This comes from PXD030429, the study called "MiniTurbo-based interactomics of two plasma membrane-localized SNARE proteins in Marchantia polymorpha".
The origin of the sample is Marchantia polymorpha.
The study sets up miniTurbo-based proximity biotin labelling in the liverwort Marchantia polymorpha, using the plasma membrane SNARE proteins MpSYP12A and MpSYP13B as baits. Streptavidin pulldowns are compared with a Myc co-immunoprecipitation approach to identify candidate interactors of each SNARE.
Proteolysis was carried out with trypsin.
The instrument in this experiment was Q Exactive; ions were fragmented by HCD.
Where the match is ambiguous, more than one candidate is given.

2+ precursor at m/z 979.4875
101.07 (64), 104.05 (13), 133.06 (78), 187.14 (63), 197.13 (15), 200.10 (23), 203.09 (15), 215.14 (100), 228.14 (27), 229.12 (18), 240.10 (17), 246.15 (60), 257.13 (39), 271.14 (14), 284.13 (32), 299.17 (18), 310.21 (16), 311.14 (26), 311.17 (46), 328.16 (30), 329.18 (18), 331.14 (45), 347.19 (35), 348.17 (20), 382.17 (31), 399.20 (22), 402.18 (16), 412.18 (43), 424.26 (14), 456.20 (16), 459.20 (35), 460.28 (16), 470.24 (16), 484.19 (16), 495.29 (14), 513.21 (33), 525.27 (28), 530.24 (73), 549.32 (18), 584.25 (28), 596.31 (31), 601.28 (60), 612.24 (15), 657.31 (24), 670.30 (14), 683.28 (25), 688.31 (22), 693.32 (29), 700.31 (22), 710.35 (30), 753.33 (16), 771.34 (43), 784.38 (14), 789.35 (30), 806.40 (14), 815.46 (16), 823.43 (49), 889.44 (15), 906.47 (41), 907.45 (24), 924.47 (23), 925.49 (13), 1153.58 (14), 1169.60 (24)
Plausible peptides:
#1 MAQQAASTPADQLANLTLN, 0.99
PTMs: none
Precursor mass error: +1.5 ppm
Explained intensity: 51%
Backbone bonds with an ion: 11 of 18
Measured neutral mass: 1956.960 Da
Peptide ends: one end was not made by the enzyme
Stretches of unproven order: M1-A2, P9-N15
What each peak is:
ion	m/z
y1	133.06
b5	530.24
imm Q	101.07
y2	246.15
b6	601.28
b3	331.14
b8-H2O	771.34
internal PADQ	412.18
b4	459.20
y3	347.19
b5-NH3	513.21
internal PAD	284.13
internal PADQLA	596.31
b8	789.35
internal AQQ	328.16
internal PADQL	525.27
b6-NH3	584.25
y2-H2O	228.14
b7	688.31
internal AQQA	399.20
y3-H2O	329.18
y2-NH3	229.12
internal LAN	299.17
y4	460.28
b2	203.09
b7-H2O	670.30
internal QAA	271.14
imm M	104.05